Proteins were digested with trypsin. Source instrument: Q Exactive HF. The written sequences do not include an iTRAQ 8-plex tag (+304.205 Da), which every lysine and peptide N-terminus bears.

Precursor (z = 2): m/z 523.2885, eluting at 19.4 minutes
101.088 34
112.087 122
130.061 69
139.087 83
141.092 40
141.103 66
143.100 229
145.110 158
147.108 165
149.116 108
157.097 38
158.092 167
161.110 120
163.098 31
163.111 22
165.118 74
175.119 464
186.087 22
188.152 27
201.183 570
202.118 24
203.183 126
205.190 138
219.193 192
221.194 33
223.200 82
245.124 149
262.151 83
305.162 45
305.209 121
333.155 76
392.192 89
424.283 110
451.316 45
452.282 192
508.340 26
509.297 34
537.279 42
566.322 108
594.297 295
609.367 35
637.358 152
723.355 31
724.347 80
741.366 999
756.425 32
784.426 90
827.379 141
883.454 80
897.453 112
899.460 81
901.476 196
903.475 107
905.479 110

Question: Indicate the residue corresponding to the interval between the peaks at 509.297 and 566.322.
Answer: The difference is 57.025, which corresponds to glycine (G), residue mass 57.021.

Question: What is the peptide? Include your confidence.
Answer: FGGAFSR (0.99)

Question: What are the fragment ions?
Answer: y1 (175.119), y2 (262.151), y5 (537.279), y6 (594.297), b1 (452.282), b2 (509.297), b3 (566.322), b4 (637.358), b5 (784.426), y1-NH3 (158.092), y2-NH3 (245.124), y3-NH3 (392.192), a1 (424.283), a4 (609.367), int(GGA) (186.087), int(GGAF) (333.155), imm. R-NH3 (112.087), tag ion (305.209)